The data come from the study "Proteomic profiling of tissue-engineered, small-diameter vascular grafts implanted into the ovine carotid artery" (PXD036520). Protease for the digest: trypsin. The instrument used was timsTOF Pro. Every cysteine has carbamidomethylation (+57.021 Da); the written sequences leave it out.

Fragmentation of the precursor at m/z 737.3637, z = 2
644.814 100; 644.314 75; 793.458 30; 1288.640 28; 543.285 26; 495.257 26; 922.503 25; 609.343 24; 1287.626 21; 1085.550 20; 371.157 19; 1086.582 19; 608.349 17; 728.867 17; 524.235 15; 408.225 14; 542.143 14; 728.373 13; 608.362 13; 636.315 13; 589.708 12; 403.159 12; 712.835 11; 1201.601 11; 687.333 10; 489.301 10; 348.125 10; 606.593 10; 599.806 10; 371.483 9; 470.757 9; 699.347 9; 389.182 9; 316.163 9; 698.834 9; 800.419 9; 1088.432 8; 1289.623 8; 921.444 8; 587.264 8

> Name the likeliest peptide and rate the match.
  SVSDYEGKLSNFK	secure, 99%

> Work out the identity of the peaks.
y3 +NFK 408.225; y4 +S 495.257; y5 +L 608.349; y7 +GK 793.458; y8 +E 922.503; y9^2 +Y 543.285; y11 +SD 1287.626; y11^2 644.314; b4-H2O 371.157; y11^2 13C 644.814; y11 13C 1288.640